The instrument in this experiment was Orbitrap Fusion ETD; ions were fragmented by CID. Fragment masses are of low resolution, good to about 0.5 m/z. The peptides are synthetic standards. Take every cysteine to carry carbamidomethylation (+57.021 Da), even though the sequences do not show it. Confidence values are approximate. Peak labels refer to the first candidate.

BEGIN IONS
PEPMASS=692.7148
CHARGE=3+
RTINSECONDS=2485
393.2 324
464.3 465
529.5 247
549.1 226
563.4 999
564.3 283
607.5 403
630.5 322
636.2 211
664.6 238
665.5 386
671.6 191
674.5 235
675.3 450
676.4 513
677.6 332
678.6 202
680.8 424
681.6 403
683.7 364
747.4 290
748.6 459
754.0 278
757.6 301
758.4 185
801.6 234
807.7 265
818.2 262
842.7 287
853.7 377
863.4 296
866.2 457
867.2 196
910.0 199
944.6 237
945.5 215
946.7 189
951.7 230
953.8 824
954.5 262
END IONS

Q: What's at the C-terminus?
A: That is arginine (R).

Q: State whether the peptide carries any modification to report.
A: No modification to report.

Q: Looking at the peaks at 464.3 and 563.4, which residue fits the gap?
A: The gap is 99.1, which matches valine (V), residue mass 99.1.

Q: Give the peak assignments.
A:
mz,ion
393.2,y3 +FAR
464.3,y4 +A
563.4,y5 +V
676.4,y6 +I
747.4,y7 +A
754.0,y15^2
818.2,y16^2 +K
853.7,y17^2 +A
910.0,y18^2 +L
953.8,y19^2 +S
636.2,y19^3
665.5,b14^2
757.6,b16^2 +AI
842.7,b18^2 +VA
951.7,b20^2 +FA
564.3,y5+i

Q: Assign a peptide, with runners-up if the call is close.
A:
#1 VASLAKPGTFAGNDAIVAFAR - very high, 99%

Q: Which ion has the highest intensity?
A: m/z: 563.4 | Ion: y5 | Description: the last 5 residues (VAFAR), charge 1+